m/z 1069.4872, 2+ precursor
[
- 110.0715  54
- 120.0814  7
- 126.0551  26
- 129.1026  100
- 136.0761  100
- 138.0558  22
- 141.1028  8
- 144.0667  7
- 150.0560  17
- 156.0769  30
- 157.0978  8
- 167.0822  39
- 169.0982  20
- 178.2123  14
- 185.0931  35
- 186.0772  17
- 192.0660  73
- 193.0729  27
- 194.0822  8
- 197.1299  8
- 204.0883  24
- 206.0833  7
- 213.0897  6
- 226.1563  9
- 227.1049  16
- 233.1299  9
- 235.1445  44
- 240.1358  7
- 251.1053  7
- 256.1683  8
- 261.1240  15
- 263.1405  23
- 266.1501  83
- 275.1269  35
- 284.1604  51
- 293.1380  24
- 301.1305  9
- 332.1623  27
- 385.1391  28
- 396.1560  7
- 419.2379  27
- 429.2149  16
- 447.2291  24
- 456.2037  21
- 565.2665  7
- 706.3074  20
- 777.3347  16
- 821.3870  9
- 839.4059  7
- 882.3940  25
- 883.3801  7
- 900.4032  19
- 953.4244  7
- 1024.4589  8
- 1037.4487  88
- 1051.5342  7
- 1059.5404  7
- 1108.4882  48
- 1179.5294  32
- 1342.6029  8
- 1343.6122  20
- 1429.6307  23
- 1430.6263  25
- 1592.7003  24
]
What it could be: {"YVPSVYSYAAPYASYYHH": "confident, 99%"}
Chemical formula: C104H132N22O28 | Protein match: Cuticle protein 12.5-like (LOC103511709, A0A1S3D5E8) | Organism: Diaphorina citri | Observed mass: 2136.960 Da | Stretches of unproven order: Y1-V2, P3-S4, P11-Y12, S14-Y15
Peak labels: 110.0715 = imm. H, 136.0761 = imm. Y, 156.0769 = y1, 235.1445 = a2, 240.1358 = internal AAP, 263.1405 = b2, 266.1501 = internal VPS-H2O, 275.1269 = y2-H2O, 284.1604 = internal VPS, 293.1380 = y2, 332.1623 = internal APY, 429.2149 = b4-H2O, 447.2291 = b4, 456.2037 = y3, 706.3074 = y5, 777.3347 = y6, 1037.4487 = y8, 1108.4882 = y9, 1179.5294 = y10, 1342.6029 = y11, 1343.6122 = b12-H2O, 1429.6307 = y12, 1430.6263 = y12 iso1, 1592.7003 = y13

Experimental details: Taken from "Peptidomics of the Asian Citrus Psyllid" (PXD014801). Biological source: Diaphorina citri. The study develops methods to extract endogenous peptides from the Asian citrus psyllid, the insect vector of the bacteria causing Huanglongbing, and describes its native peptidome with a focus on candidate neuropeptides. Phenol, chloroform/methanol and TCA/acetone extraction methods were compared. Peptides extracted with phenol, chloroform/methanol or TCA/acetone methods, separated by centrifugal ultrafiltration, desalted, and analysed by high-resolution LC-MS/MS on an Orbitrap Fusion Lumos. Measurement was carried out with no protease digestion. Mass spectrometer used: Orbitrap Fusion Lumos.